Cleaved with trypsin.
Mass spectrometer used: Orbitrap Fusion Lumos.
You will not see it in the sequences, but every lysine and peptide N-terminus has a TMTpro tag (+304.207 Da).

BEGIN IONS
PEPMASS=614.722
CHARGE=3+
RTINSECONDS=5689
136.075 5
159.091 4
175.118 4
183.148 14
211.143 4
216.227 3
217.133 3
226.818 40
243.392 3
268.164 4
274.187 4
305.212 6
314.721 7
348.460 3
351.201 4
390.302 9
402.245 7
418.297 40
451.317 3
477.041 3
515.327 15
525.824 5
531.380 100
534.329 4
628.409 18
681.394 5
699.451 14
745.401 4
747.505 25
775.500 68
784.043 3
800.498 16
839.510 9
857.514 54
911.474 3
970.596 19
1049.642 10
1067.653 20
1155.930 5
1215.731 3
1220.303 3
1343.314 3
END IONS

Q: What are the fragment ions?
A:
m/z 175.118: y1
m/z 274.187: y2
m/z 402.245: y3
m/z 515.327: y4
m/z 628.409: y5
m/z 699.451: y6
m/z 800.498: y7
m/z 857.514: y8
m/z 970.596: y9
m/z 1067.653: y10
m/z 534.329: y10^2+
m/z 418.297: b1
m/z 531.380: b2
m/z 775.500: b4
m/z 839.510: y8-18
m/z 1049.642: y10-18
m/z 525.824: y10-17^2+
m/z 390.302: a1
m/z 747.505: a4
m/z 183.148: LP-28 internal
m/z 211.143: LP internal
m/z 268.164: PLG internal
m/z 305.212: intact tag

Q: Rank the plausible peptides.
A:
* ILPFPLGTALIQVR - near certain, 99%

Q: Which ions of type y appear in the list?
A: y1, y2, y3, y4, y5, y6, y7, y8, y9 and y10.